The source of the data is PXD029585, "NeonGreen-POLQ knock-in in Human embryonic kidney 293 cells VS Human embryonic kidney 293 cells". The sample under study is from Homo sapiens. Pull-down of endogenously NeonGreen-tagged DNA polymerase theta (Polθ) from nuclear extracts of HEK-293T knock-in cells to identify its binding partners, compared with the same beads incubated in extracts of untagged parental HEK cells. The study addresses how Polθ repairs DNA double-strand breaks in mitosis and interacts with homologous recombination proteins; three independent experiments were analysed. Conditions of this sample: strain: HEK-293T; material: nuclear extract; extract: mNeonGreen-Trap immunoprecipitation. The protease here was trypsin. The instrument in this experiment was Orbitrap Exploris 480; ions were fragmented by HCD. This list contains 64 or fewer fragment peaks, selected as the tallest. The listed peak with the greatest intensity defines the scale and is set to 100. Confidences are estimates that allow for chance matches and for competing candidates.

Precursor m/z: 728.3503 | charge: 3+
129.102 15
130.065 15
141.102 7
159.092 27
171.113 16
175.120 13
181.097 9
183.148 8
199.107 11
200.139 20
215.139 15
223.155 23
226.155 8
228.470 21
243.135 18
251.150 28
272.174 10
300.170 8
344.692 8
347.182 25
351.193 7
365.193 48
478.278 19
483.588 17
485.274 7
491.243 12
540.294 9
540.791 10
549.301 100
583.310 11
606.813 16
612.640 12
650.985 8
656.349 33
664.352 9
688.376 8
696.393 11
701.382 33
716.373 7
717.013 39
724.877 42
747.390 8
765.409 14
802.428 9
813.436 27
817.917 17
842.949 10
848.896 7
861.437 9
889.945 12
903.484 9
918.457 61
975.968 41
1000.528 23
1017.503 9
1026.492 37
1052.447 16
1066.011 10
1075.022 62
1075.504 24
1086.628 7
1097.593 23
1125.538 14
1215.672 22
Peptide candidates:
1. IEMLENNANHDETSSLLPR (90%)
PTMs: none | Error: -1.5 ppm | Share of listed intensity explained: 9% | Cleavages seen: 5 of 18 | Source protein: DNA polymerase theta (POLQ, O75417) | Residues: 1705-1723 | Taxon: Homo sapiens | Order taken from the database: I1-E2, M3-L4, E5-H10, D11-L17
Peak annotations:
1026.492 → y18-18^2+
243.135 → b2
215.139 → a2
175.120 → y1
272.174 → y2
1017.503 → y9
848.896 → y15^2+
Probable co-eluting peptide: KPLPDHVSIVEPKDEILPTTPISEQK, 4+, precursor 728.40. Ions: b2 226.155, b6 688.376, y6 701.382, y7 802.428, y8 903.484, y9 1000.528, b10 1086.628, b11 1215.672